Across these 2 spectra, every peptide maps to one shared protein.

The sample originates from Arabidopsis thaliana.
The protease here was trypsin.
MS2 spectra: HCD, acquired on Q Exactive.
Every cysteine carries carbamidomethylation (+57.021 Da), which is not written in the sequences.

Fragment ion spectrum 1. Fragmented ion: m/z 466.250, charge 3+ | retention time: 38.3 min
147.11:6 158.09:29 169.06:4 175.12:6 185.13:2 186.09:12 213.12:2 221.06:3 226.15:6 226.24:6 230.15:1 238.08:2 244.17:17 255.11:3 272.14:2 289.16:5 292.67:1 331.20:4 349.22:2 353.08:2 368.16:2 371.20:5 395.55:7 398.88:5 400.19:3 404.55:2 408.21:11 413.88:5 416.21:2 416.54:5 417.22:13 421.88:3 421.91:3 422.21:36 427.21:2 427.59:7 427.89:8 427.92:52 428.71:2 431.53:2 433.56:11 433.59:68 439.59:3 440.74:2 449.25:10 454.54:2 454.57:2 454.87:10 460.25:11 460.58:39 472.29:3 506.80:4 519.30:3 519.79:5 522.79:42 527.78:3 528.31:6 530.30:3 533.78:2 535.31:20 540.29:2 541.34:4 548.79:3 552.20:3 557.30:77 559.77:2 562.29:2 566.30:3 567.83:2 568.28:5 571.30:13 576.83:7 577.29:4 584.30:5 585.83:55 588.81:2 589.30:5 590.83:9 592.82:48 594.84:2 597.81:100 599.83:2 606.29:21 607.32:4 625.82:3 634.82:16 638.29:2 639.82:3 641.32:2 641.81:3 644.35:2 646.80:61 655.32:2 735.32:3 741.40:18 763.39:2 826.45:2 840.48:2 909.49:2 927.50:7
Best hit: KTGS(ph)FVRPISPK - firm
Assignments: 433.59 precursor-H3PO4+++ | 585.83 y11-H3PO4++ | 460.58 precursor-NH3+++ | 535.31 y10-H3PO4++ | 244.17 y2 | 634.82 y11++ | 460.25 precursor-H2O+++ | 576.83 b11-H3PO4++ | 528.31 b10-H3PO4++ | 226.15 y2-H2O | 147.11 y1 | 568.28 b10-H2O++ | 584.30 y10++ | 331.20 y3 | 577.29 b10++ | 506.80 y9-H3PO4++ | 541.34 y5 | 472.29 y8++ | 625.82 b11++ | 428.71 b7++ | 533.78 b9++ | 213.12 b2-NH3 | 349.22 y6++ | 230.15 b2

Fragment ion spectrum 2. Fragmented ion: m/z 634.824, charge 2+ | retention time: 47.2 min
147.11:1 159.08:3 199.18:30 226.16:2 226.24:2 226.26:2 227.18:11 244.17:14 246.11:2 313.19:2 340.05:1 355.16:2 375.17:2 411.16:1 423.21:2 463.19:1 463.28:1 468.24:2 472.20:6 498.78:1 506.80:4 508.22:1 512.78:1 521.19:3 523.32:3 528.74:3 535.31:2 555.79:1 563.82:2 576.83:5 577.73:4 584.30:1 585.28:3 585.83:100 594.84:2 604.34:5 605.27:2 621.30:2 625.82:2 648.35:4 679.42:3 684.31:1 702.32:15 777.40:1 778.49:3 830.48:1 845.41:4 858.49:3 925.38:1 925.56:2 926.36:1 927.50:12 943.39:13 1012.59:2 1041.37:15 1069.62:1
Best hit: TGSFVRPIS(ph)PK - firm
Assignments: 585.83 precursor-H3PO4++ | 244.17 y2 | 927.50 b9-H3PO4 | 648.35 b6 | 506.80 y9-H3PO4++ | 159.08 b2 | 679.42 y6-H3PO4 | 523.32 y5-H3PO4 | 778.49 y7-H3PO4 | 858.49 b8 | 535.31 y10-H3PO4++ | 246.11 b3 | 925.56 y8-H3PO4 | 313.19 y3-H3PO4 | 1012.59 y9-H3PO4 | 621.30 y5 | 625.82 precursor-H2O++ | 226.16 y2-H2O | 375.17 b4-H2O | 411.16 y3 | 555.79 y9++ | 830.48 a8 | 147.11 y1 | 1069.62 y10-H3PO4 | 584.30 y10++ | 463.28 y8-H3PO4++ | 777.40 y6 | 512.78 b10-H3PO4++

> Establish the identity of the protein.
AMP deaminase (AMPD, O80452).

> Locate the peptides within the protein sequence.
KTGSFVRPISPK (131-142), TGSFVRPISPK (132-142).

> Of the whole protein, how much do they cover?
Residue count: 12 covered of 839 total (1%).